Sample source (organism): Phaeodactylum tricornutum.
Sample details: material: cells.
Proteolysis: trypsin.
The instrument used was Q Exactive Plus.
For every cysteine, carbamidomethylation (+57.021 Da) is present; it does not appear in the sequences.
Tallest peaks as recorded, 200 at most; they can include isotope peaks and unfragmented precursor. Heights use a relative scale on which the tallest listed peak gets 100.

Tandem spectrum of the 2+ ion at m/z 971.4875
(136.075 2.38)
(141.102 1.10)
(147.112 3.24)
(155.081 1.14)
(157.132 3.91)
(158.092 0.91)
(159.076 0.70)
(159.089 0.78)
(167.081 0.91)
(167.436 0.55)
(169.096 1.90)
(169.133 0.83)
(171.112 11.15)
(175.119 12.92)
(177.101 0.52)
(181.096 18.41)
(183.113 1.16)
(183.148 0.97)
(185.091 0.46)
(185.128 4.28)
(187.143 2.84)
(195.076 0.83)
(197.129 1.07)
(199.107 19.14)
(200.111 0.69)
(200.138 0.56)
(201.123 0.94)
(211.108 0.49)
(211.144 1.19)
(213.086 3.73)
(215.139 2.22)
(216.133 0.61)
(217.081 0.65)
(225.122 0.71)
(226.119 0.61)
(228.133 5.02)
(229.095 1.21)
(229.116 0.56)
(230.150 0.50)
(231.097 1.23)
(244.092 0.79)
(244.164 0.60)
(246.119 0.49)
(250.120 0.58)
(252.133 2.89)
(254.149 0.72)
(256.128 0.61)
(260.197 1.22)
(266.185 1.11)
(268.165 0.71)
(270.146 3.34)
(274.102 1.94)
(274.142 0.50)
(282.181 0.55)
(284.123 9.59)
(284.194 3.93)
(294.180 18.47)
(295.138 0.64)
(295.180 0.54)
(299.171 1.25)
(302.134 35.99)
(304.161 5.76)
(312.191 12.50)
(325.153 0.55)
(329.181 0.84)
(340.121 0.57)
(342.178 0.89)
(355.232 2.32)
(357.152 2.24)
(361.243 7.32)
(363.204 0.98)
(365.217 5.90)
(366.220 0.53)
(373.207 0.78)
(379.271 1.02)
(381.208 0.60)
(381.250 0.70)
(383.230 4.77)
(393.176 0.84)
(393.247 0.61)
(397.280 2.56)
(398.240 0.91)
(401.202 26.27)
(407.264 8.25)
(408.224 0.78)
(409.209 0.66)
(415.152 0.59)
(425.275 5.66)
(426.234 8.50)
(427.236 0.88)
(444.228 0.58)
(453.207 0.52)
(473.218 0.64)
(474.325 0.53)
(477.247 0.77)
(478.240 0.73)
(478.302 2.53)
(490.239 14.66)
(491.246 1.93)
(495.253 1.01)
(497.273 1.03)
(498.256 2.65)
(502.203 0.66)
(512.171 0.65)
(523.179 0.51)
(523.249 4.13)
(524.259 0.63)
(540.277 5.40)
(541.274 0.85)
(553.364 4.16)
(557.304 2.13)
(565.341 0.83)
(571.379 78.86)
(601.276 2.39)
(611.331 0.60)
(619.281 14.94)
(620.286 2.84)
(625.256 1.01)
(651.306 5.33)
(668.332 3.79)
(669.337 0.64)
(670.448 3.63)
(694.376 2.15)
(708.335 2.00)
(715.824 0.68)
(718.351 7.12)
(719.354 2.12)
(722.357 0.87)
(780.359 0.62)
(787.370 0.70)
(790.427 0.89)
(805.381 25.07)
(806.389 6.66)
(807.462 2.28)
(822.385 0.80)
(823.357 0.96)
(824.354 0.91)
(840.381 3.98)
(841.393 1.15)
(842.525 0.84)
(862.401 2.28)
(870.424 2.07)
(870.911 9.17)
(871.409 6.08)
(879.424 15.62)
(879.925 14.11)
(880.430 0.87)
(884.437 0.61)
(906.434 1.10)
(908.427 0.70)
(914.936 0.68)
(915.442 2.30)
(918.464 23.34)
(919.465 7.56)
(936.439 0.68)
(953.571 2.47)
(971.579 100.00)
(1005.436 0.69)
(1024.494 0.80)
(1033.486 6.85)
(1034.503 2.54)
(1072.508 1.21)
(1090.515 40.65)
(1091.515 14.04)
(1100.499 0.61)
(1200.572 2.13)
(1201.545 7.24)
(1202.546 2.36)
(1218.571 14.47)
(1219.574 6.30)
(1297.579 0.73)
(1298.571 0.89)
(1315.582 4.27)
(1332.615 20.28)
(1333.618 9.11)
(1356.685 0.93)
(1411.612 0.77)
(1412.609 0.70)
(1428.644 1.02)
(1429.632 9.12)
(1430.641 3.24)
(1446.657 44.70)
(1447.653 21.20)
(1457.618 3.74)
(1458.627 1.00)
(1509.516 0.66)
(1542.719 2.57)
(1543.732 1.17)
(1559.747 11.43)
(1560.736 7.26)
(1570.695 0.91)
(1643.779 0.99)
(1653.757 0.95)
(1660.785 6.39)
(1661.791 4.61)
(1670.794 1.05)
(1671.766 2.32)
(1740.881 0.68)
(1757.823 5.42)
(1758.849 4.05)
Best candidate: IAPTINNQGDISVEWER - 99%
Modifications: none
Theoretical neutral mass: 1940.9592 Da
Mass error: +0.6 ppm
Matched intensity: 57%
Cleavages seen: 16 of 16
Protein: Gfo/Idh/MocA-like oxidoreductase N-terminal domain-containing protein (PHATRDRAFT_49287, B7GA38)
Protein positions: 194-210
Organism: Phaeodactylum tricornutum
Measured neutral mass: 1940.960 Da
Order not fixed by the main ion series: none
Peak identities: y(1) (175.12) | y(2) (304.16) | y(3) (490.24) | y(4) (619.28) | y(5) (718.35) | y(6) (805.38) | y(7) (918.46) | y(8) (1033.49) | y(9) (1090.52) | y(10) (1218.57) | y(11) (1332.62) | y(12) (1446.66) | y(13) (1559.75) | y(14) (1660.79) | y(15)^2+ (879.42) | y(16)^2+ (914.94) | b(2) (185.13) | b(3) (282.18) | b(4) (383.23) | b(10) (1024.49) | y(1)-NH3 (158.09) | y(3)-NH3 (473.22) | y(4)-H2O (601.28) | y(6)-H2O (787.37) | y(9)-H2O (1072.51) | y(10)-NH3 (1201.55) | y(11)-NH3 (1315.58) | y(12)-H2O (1428.64) | y(12)-NH3 (1429.63) | y(13)-NH3 (1542.72) | y(14)-NH3^2+ (822.39) | y(15)-H2O^2+ (870.42) | y(15)-NH3^2+ (870.91) | y(16)-NH3^2+ (906.43) | b(4)-H2O (365.22) | b(5)-H2O (478.30) | a(2) (157.13) | a(4) (355.23) | int. AP-CO (141.10) | int. AP (169.10) | int. PT-CO (171.11) | int. PT-H2O (181.10) | int. IS-H2O (183.11) | int. TI-CO (187.14) | int. TI-H2O (197.13) | int. PT (199.11) | int. IN-CO (200.14) | int. IS (201.12) | int. TI (215.14) | int. IN (228.13) | int. DI (229.12) | int. APT-H2O (252.13) | int. APT (270.15) | int. PTI-H2O (294.18) | int. PTI (312.19) | int. TIN (329.18) | int. INN (342.18) | int. NNQ (357.15) | int. PTIN (426.23) | int. PTINN (540.28) | int. PTINNQ (668.33) | immonium W (159.09) | int. PT isotope (200.11) | b(4)-H2O isotope (366.22) | int. PTIN isotope (427.24) | y(3) isotope (491.25) | y(4) isotope (620.29) | int. PTINNQ isotope (669.34) | y(5) isotope (719.35) | y(6) isotope (806.39) | y(15)-NH3^2+ isotope (871.41) | y(15)^2+ isotope (879.93) | y(15)^2+ 2nd isotope (880.43) | y(7) isotope (919.47) | y(9) isotope (1091.52) | y(10)-NH3 isotope (1202.55) | y(10) isotope (1219.57) | y(11) isotope (1333.62) | y(12)-NH3 isotope (1430.64) | y(12) isotope (1447.65) | y(13)-NH3 isotope (1543.73) | y(14) isotope (1661.79)